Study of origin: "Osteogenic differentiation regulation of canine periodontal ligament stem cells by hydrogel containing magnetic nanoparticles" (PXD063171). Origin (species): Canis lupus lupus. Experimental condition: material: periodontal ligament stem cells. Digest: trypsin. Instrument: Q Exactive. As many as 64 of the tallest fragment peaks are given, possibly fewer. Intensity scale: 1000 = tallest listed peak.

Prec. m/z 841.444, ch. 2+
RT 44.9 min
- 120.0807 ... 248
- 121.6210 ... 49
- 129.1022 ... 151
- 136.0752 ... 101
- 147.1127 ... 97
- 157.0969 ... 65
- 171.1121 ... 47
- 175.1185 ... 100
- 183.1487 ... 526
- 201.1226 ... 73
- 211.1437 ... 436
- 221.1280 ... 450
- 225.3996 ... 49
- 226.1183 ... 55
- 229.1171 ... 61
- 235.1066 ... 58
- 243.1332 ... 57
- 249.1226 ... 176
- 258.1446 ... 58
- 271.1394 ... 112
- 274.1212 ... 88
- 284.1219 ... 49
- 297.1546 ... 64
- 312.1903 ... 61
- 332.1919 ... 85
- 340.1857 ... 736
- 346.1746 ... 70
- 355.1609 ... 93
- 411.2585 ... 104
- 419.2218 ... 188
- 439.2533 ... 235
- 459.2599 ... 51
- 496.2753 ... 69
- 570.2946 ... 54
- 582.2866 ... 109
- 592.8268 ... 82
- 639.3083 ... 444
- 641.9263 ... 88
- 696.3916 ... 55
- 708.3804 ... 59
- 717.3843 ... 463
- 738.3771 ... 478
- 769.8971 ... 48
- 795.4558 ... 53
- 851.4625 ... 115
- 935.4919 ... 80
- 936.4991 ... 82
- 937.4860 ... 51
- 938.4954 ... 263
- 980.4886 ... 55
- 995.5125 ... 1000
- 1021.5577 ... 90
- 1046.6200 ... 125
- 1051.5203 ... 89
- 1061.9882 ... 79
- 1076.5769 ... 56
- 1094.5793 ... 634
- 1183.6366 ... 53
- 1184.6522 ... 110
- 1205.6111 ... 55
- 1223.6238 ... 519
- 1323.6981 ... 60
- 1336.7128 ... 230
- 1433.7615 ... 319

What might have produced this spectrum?
TFPLEVGSIVGYSGQK
Estimated confidence: almost certain, 99%
Lower-ranked matches: nothing close

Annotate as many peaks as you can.
147.1127 (y(1)) | 332.1919 (y(3)) | 419.2218 (y(4)) | 582.2866 (y(5)) | 639.3083 (y(6)) | 738.3771 (y(7)) | 851.4625 (y(8)) | 938.4954 (y(9)) | 995.5125 (y(10)) | 1094.5793 (y(11)) | 1223.6238 (y(12)) | 1336.7128 (y(13)) | 1433.7615 (y(14)) | 717.3843 (y(14)^2) | 249.1226 (b(2)) | 346.1746 (b(3)) | 459.2599 (b(4)) | 129.1022 (y(1)-H2O) | 258.1446 (y(2)-NH3) | 1076.5769 (y(11)-H2O) | 1205.6111 (y(12)-H2O) | 708.3804 (y(14)-H2O^2) | 570.2946 (b(5)-H2O) | 221.1280 (a(2)) | 157.0969 (int(VG)) | 183.1487 (int(PL-CO)) | 201.1226 (int(SI)) | 211.1437 (int(PL)) | 229.1171 (int(EV)) | 243.1332 (int(LE)) | 340.1857 (int(PLE)) | 439.2533 (int(PLEV)) | 496.2753 (int(PLEVG)) | 120.0807 (F immonium) | 136.0752 (Y immonium)

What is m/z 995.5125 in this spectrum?
The signal at m/z 995.5125 corresponds to y(10), namely the last 10 residues (GSIVGYSGQK), charge 1+.

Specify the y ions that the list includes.
y1, y3, y4, y5, y6, y7, y8, y9, y10, y11, y12, y13 and y14.